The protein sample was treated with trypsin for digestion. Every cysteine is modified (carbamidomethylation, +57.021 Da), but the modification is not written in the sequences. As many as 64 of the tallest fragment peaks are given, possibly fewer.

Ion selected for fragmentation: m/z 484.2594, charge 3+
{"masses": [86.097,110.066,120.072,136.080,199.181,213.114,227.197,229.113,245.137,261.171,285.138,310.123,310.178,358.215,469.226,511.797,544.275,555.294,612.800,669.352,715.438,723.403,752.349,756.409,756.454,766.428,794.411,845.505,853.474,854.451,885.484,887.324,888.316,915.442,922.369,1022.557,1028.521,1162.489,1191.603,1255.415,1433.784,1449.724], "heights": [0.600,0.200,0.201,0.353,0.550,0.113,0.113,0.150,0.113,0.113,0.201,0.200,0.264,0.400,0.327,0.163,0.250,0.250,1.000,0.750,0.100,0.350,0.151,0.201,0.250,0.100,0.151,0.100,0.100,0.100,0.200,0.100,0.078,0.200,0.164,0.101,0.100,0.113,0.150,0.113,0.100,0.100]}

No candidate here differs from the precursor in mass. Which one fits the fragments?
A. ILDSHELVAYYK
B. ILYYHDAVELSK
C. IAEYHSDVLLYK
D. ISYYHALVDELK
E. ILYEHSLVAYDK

A - ILDSHELVAYYK. Tally of matched b and y ions: 6 for A, 2 for B, 3 for C, 1 for D and 2 for E.

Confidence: 98%
Peak assignments: {"L/I immonium": 86.097, "Y immonium": 136.080, "a2": 199.181, "y2": 310.178, "y4": 544.275, "y9^2": 555.294, "y10^2": 612.800, "y11^2": 669.352, "y7": 885.484, "y8": 1022.557}